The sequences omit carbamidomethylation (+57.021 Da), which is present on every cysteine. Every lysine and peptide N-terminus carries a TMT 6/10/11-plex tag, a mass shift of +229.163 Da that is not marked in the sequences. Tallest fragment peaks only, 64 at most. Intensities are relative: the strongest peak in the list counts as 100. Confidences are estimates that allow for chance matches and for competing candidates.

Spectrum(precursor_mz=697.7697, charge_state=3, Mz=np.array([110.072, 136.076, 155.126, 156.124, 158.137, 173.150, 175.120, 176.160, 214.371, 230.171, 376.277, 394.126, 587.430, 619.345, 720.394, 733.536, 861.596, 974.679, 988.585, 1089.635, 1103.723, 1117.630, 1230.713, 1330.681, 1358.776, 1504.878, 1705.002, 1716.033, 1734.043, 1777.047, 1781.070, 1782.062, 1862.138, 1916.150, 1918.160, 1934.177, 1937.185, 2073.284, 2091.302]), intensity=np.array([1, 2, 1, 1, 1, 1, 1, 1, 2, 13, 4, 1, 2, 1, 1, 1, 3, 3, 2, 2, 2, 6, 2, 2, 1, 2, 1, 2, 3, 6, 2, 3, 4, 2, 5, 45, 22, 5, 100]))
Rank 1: KGQSEEIQKK (confidence 90%)
PTMs: only the fixed ones | Precursor error: +0.1 ppm | Bonds covered: 6 of 9 | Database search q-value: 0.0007 | Protein match: Large ribosomal subunit protein eL24 (RPL24, P83731)
Annotation:
- 376.277: y1 +K
- 733.536: y2 +K
- 861.596: y3 +Q
- 974.679: y4 +I
- 1103.723: y5 +E
- 1504.878: y9
- 587.430: b1 +K
- 988.585: b5
- 1117.630: b6 +E
- 1230.713: b7 +I
- 1358.776: b8 +Q
- 1716.033: b9 +K
- 1089.635: a6
- 2091.302: precursor
- 230.171: tag ion

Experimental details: The sample was prepared from Homo sapiens. Sample details: strain: iPSC line with NKX2-1 GFP and SFTPC tdTomato reporters; material: iPSC-derived alveolar epithelial type 2 cells; genotype: doxycycline-inducible KRAS G12D in AAVS1; extract: whole proteome; tmt mix: doxycycline vs vehicle. The peptides come from proteins digested with trypsin. For these measurements the instrument was Q Exactive HF-X. Where isotope peaks gave a fragment's charge, it was converted to its singly charged m/z.